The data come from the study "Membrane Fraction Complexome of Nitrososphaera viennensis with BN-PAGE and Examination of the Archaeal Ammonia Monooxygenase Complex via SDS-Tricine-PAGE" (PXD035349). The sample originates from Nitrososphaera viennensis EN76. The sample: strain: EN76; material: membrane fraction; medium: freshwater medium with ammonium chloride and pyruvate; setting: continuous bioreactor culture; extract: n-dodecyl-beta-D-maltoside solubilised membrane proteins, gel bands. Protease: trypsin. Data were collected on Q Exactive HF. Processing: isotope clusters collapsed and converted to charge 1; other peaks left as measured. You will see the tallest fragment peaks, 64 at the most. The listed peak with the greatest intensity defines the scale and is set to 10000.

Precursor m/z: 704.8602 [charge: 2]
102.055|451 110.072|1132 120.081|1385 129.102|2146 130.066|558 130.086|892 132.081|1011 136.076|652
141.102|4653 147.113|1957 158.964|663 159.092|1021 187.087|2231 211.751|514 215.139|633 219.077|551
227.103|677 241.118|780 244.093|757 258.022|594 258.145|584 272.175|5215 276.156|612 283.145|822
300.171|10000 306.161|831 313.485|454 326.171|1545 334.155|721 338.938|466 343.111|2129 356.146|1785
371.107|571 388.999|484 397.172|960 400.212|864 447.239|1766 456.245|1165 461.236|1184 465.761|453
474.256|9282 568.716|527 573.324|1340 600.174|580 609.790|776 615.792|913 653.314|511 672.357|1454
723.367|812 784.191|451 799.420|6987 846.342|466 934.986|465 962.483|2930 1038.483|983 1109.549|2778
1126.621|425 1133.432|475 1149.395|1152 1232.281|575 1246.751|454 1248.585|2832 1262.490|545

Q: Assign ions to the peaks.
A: 147.113 is y1+ | 276.156 is y2+ | 474.256 is y4+ | 573.324 is y5+ | 799.420 is y7+ | 400.212 is y7++ | 962.483 is y8+ | 1109.549 is y9+ | 300.171 is b2+ | 447.239 is b3+ | 129.102 is y1-H2O+ | 130.086 is y1-NH3+ | 258.145 is y2-H2O+ | 456.245 is y4-H2O+ | 272.175 is a2+ | 227.103 is internal-PE | 306.161 is internal-WF-CO | 326.171 is internal-PEV | 334.155 is internal-WF | 653.314 is internal-PEVPTE | 102.055 is immonium E | 120.081 is immonium F | 136.076 is immonium Y | 159.092 is immonium W

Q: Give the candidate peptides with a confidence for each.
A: LWFYPEVPTEK
Estimated confidence: near certain
Lower-ranked matches: none in contention

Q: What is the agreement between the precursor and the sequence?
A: The calculated value is m/z 704.8610, and the resulting error is -1.1 ppm.

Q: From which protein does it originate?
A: Uncharacterized protein (NVIE_1212, A0A060HFQ5), residues 38 to 48.